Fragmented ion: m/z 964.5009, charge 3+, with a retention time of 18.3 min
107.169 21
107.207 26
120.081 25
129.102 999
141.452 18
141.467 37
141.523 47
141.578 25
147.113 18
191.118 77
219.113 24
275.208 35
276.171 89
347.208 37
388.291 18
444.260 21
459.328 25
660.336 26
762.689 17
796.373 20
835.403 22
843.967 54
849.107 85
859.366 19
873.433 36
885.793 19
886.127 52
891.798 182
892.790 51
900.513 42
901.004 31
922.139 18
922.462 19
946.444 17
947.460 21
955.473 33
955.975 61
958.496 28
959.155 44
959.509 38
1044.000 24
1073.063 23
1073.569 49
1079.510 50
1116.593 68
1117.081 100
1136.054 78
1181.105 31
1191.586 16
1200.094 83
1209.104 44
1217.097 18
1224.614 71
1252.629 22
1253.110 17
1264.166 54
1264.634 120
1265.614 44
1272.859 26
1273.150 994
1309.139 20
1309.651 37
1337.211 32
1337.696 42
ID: AFKPSESSEELPHAERQHMLQAIKK
Conf.: 99%
Next best: none found
Modifications: none | Elemental formula: C126H203N37O39S | Mass error: +1.7 ppm | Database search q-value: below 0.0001 | From protein: TPR repeat-containing protein (Amuc_1776, B2UMN8) | Location: 528-552 | Taxon: Akkermansia muciniphila | Measured neutral mass: 2890.481 Da | Stretches of unproven order: A1-F2, S8-E10, P12-Q21
Peak assignments: 129.102 y1-H2O, 1273.150 y22++, 891.798 y23+++, 1264.634 y22-NH3++, 191.118 a2, 1224.614 y21++, 1116.593 y19++, 843.967 y14++, 1073.569 y18++ M+1, 900.513 y15++, 1309.651 b23++ M+1, 347.208 b3, 275.208 y2, 1337.211 y23++, 1181.105 y20++, 958.496 parent-H2O+++, 660.336 b6, 120.081 imm(F), 459.328 y4, 219.113 b2, 1073.063 y18++, 444.260 b4, 1309.139 b23++, 388.291 y3, 1217.097 b21++, 147.113 y1

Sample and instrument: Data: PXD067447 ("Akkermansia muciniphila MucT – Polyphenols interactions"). The sample derives from Akkermansia muciniphila ATCC BAA-835. Sample details: strain: MucT (ATCC BAA-835); material: cells; medium: basal medium; treatment: vehicle control; time: 12 h. Protease used: trypsin. Measured on Orbitrap Exploris 480 (HCD).